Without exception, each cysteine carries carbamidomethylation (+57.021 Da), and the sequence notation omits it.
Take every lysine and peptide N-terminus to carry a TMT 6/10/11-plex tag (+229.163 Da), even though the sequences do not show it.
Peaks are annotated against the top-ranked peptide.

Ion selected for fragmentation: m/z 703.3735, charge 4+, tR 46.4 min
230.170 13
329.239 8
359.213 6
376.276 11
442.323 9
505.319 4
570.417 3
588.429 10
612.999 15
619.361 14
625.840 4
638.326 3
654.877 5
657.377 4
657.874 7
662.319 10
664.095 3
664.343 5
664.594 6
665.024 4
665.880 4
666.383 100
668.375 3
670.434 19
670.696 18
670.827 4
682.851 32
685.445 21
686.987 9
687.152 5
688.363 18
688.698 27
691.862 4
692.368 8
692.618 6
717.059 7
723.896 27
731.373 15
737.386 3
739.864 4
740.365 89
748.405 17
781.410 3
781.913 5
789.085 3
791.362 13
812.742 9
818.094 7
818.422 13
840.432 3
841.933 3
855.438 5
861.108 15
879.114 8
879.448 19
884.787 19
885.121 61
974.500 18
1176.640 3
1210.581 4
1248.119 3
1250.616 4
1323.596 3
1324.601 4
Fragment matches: 376.276 [y1] | 505.319 [y2] | 619.361 [y3] | 748.405 [y4] | 974.500 [y6] | 666.383 [y7²⁺] | 723.896 [y8²⁺] | 781.410 [y9²⁺] | 717.059 [y12³⁺] | 789.085 [y14³⁺] | 818.094 [y15³⁺] | 359.213 [b1] | 662.319 [b4] | 791.362 [b5] | 682.851 [b8²⁺] | 740.365 [b9²⁺] | 612.999 [b10³⁺] | 688.363 [b12³⁺] | 731.373 [b13³⁺] | 657.377 [y7-H2O²⁺] | 657.874 [y7-NH3²⁺] | 230.170 [tag ion] | 688.698 [b12³⁺ 13C] | 781.913 [y9²⁺ 13C] | 818.422 [y15³⁺ 13C]
Top hit: ESSEETKDDKPEENEK - 99%
Mods: only the fixed ones | Theoretical neutral mass: 2809.4641 Da | Matched intensity: 59% | Cleavages seen: 12 of 15 | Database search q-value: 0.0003 | Observed mass: 2809.465 Da | Order taken from the database: S3-E4, T6-K7, P11-E12

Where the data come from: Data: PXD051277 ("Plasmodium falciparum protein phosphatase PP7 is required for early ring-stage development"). Biological source: Plasmodium falciparum 3D7. Recorded for this sample: strain: 3D7 DiCre PP7-HA:loxP; material: schizonts (saponin-lysed parasite pellet); medium: RPMI 1640 with Albumax II in human erythrocytes; extract: SMOAC phosphopeptide enrichment, basic reversed-phase fractionation; tmt channels: vehicle (DMSO) vs rapamycin-induced PP7 disruption, 5 each; fraction: fraction 4. The protein sample was treated with trypsin for digestion. How were the spectra acquired? On Orbitrap Eclipse, using CID.